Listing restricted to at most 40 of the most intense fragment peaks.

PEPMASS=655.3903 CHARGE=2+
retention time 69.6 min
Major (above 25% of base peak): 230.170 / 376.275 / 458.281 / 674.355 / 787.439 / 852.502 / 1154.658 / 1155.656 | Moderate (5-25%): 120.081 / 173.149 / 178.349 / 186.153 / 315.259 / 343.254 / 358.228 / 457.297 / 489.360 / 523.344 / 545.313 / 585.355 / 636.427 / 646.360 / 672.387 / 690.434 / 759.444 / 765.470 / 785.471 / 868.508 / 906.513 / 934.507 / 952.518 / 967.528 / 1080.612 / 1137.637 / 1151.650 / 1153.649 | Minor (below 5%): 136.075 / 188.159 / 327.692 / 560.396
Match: [TMT6plex]-IDSELFK[TMT6plex]
Conf.: 99%
Alternatives: none close
Modified residues: a TMT 6/10/11-plex tag on the N-terminus and a TMT 6/10/11-plex tag on K7
Molecular formula: C55[13C]8H102N10[15N]2O17
Calculated mass: 1308.7695 Da
Precursor error: -2.6 ppm
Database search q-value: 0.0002
Identified fragments:
120.081 → immonium F
230.170 → tag ion
315.259 → a(1)
343.254 → b(1)
376.275 → y(1)
458.281 → b(2)
523.344 → y(2)
545.313 → b(3)
636.427 → y(3)
646.360 → a(4)
674.355 → b(4)
759.444 → a(5)
765.470 → y(4)
787.439 → b(5)
852.502 → y(5)
906.513 → a(6)
934.507 → b(6)
967.528 → y(6)

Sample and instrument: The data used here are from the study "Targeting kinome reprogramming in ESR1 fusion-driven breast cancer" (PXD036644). The study's record names Homo sapiens and Mus musculus. Cryo-pulverized tumors lysed in 8M urea, LysC/trypsin digested, TMT11 labelled, high-pH RP fractionated (96 to 25 fractions); Fe-NTA phosphopeptide enrichment; Easy-nLC 1200 with Orbitrap Fusion Lumos, HCD. The sample: material: patient-derived xenograft tumor; clinical group: ER-positive breast cancer; fraction: 04. The proteins underwent trypsin digestion. The fragments were produced by HCD.